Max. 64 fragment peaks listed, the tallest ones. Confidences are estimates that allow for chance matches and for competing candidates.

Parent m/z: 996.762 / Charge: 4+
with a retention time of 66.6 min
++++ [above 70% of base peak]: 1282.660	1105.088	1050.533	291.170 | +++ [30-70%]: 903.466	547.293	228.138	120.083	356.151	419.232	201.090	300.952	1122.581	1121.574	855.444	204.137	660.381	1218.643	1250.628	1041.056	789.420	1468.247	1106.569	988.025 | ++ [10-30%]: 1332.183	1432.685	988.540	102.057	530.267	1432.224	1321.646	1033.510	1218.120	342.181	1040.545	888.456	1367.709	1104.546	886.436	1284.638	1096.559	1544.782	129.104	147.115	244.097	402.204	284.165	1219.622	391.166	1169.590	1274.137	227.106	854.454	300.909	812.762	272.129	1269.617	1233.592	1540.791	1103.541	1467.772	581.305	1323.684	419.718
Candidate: LNMDYLDALVLHRPDTLVEPEEVAEAFNELQQSGK
Match confidence: high, 99%
Other contenders: -
Modified residues: none
Formula: C175H275N45O59S
Share of listed intensity explained: 78%
From protein: Aldo/keto reductase (RAK27_00515, A0AAW9JP74)
Position in protein: 106-140
Taxon: Carnobacterium maltaromaticum
Precursor neutral mass: 3983.019 Da
Fragment ions: 147.115 = y1, 204.137 = y2, 291.170 = y3, 419.232 = y4, 547.293 = y5, 660.381 = y6, 789.420 = y7, 903.466 = y8, 1050.533 = y9, 1121.574 = y10, 1250.628 = y11, 1321.646 = y12, 1468.247 = y26^2, 228.138 = b2, 1040.545 = b18^2, 1105.088 = b19^2, 1218.120 = b21^2, 1282.660 = b22^2, 855.444 = b22^3, 1332.183 = b23^2, 888.456 = b23^3, 1367.709 = b24^2, 1432.224 = b25^2, 1467.772 = b26^2, 129.104 = y1-18, 402.204 = y4-17, 530.267 = y5-17, 886.436 = y8-17, 1033.510 = y9-17, 1103.541 = y10-18, 1104.546 = y10-17, 1233.592 = y11-17, 1284.638 = y23-18^2, 1096.559 = b19-17^2, 1274.137 = b22-17^2, 1323.684 = b23-17^2, 201.090 = int. AE, 227.106 = int. EP, 244.097 = int. NE, 272.129 = int. AEA, 356.151 = int. EPE, 391.166 = int. FNE, 102.057 = Imm-E, 120.083 = Imm-F, 1122.581 = y10 isotope

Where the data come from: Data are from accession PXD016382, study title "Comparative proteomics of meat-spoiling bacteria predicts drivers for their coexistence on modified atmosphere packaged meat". Conditions of this sample: material: bacterial cells; medium: meat simulation medium; time: exponential growth phase. Proteins were cut into peptides with trypsin. These are HCD spectra acquired on Q Exactive HF-X.